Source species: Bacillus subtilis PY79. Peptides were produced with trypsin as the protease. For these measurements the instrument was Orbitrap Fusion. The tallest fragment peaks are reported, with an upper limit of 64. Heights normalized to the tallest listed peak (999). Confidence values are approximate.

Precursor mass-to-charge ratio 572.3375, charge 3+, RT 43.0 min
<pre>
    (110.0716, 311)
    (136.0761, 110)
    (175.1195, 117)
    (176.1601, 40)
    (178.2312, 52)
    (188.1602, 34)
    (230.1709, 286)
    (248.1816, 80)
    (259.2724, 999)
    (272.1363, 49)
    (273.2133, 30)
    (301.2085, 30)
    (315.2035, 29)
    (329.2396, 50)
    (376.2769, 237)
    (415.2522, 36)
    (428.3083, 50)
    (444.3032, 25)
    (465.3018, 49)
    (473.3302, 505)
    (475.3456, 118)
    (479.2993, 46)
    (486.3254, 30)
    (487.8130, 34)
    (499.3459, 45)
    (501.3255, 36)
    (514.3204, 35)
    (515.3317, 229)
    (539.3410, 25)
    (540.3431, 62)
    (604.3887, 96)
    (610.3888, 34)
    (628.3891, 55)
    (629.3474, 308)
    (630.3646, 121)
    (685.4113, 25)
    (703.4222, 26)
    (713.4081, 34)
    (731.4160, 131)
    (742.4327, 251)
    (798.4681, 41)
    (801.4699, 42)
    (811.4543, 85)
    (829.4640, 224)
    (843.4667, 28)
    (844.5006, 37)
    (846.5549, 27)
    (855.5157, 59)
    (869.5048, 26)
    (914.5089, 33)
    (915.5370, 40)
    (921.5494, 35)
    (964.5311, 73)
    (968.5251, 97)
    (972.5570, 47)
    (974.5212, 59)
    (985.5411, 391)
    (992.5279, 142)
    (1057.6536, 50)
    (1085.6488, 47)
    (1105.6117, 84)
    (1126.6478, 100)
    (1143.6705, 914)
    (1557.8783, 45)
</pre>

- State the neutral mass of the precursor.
  M = (m/z − 1.00728) × 3 = 1713.991 Da.

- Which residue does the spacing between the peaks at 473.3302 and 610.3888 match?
  Taking the difference yields 137.0586, in agreement with histidine (H), residue mass 137.0589.

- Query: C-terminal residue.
  Lysine (K).

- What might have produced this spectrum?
  (tmt)-VVAEGGSYLHPK(tmt) (0.99)

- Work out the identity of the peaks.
  immonium H (110.0716), immonium Y (136.0761), intact tag (230.1709), b1 (329.2396), y1 (376.2769), b2 (428.3083), y2 (473.3302), b3 (499.3459), y3 (610.3888), b4 (628.3891), b5 (685.4113), b6 (742.4327), a7 (801.4699), b7-H2O (811.4543), b7 (829.4640), y5-NH3 (869.5048), a8 (964.5311), b8-H2O (974.5212), b8 (992.5279), b9 (1105.6117)

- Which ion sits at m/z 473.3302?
  m/z 473.3302: y2, the last 2 residues (PK), charge 1+.

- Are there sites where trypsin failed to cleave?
  No missed cleavages.